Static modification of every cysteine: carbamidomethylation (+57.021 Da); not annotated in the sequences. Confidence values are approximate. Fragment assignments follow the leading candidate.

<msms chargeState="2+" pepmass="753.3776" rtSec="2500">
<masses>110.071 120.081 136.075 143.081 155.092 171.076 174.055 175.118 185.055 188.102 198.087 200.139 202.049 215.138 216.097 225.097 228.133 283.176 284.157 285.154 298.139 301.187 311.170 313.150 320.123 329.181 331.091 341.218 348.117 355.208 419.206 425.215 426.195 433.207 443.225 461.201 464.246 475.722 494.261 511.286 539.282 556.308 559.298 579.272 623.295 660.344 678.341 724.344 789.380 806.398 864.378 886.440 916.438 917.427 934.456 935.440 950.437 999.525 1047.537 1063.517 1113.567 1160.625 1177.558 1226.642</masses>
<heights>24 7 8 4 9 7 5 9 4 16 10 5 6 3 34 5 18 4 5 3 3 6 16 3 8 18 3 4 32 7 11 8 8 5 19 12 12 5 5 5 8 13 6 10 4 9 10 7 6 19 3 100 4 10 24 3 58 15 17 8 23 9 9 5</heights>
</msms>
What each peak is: 120.081 (imm. F), 175.118 (y1), 188.102 (a2), 198.087 (b2-H2O), 216.097 (b2), 301.187 (a3), 311.170 (b3-H2O), 329.181 (b3), 341.218 (LNL internal), 355.208 (y3-CH4SO), 419.206 (y3), 425.215 (b4-H2O), 426.195 (b4-NH3), 443.225 (b4), 475.722 (y8++), 539.282 (b5-NH3), 556.308 (b5), 559.298 (y5-CH4SO), 623.295 (y5), 660.344 (y6-CH4SO), 724.344 (y6), 886.440 (y8-CH4SO), 950.437 (y8), 999.525 (y9-CH4SO), 1063.517 (y9), 1113.567 (y10-CH4SO), 1177.558 (y10), 1226.642 (y11-CH4SO)
Proposed sequence: NTLNLPETGFPM[Oxidation]R 99%
Modified residues: oxidation on M12 | Theoretical neutral mass: 1504.7344 Da | Matched intensity: 58% | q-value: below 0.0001 | Observed mass: 1504.741 Da | Order not shown by the fragments: N1-T2, P6-E7, G9-F10, P11-M12

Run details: Digest: trypsin. Instrument used: Q Exactive. Fragmentation used: HCD.